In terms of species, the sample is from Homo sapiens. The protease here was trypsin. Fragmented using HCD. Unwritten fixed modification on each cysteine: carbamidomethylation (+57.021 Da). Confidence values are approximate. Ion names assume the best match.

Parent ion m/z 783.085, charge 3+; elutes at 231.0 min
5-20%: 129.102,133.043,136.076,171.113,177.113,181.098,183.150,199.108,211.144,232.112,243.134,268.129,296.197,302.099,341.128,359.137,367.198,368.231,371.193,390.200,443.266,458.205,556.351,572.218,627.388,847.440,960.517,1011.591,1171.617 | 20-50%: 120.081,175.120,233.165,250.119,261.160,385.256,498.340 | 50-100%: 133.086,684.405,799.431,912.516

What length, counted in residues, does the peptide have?
The peptide has 20 residues.

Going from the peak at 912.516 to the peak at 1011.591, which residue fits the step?
The match is valine (V): gap 99.075, residue mass 99.068.

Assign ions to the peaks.
y1 +R at 175.120, y3 +PL at 385.256, y4 +L at 498.340, y5 +E at 627.388, y6 +G at 684.405, y7 +N(deam) at 799.431, y8 +L at 912.516, y9 +V at 1011.591, y10 +C at 1171.617, b2 +LF at 261.160, y3-17 at 368.231, b7-18 at 847.440, b8-18 at 960.517, a2 at 233.165, int(PT-28) at 171.113, int(PT-18) at 181.098, int(IP-28) at 183.150, int(PT) at 199.108, int(IP) at 211.144, int(LE) at 243.134, int(N(deam)GE) at 302.099, int(PTC-18) at 341.128, int(PTC) at 359.137, int(LEQ) at 371.193, int(FLE) at 390.200, int(PTCV) at 458.205, F immonium at 120.081, C(cam) immonium at 133.043

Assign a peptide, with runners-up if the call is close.
LFLEQFSIPTCVLN(deam)GELPLR
Reliability: firm, 99%

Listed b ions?
b2.

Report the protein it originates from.
Probable ATP-dependent RNA helicase DDX56 (DDX56, Q9NY93), residues 276 to 295.